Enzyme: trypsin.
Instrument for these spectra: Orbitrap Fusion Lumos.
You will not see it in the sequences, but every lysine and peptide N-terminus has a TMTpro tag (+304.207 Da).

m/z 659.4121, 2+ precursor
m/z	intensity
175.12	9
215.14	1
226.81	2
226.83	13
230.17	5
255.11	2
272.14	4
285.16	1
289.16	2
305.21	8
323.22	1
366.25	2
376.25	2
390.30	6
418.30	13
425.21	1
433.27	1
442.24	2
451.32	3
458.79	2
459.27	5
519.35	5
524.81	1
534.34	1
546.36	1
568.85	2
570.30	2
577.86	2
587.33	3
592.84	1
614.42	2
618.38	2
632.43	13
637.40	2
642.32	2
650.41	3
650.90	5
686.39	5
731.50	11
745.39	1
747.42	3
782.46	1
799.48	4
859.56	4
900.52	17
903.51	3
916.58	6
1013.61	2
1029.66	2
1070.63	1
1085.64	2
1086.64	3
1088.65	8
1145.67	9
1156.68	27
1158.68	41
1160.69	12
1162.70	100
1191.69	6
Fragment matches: 175.12 (y1 +R), 289.16 (y2 +N), 459.27 (y4 +GL), 587.33 (y5 +Q), 686.39 (y6 +V), 799.48 (y7 +L), 900.52 (y8 +T), 418.30 (b1 +I), 519.35 (b2 +T), 632.43 (b3 +L), 731.50 (b4 +V), 859.56 (b5 +Q), 916.58 (b6 +G), 1029.66 (b7 +L), 272.14 (y2-17), 442.24 (y4-17), 570.30 (y5-17), 782.46 (y7-17), 614.42 (b3-18), 390.30 (a1), 650.41 (parent-18^2), 650.90 (parent-17^2), 285.16 (internal VQG), 305.21 (whole tag)
Putative IDs:
#1 ITLVQGLNR - high, 99%
Precursor error: -0.3 ppm
Bonds covered: 8 of 8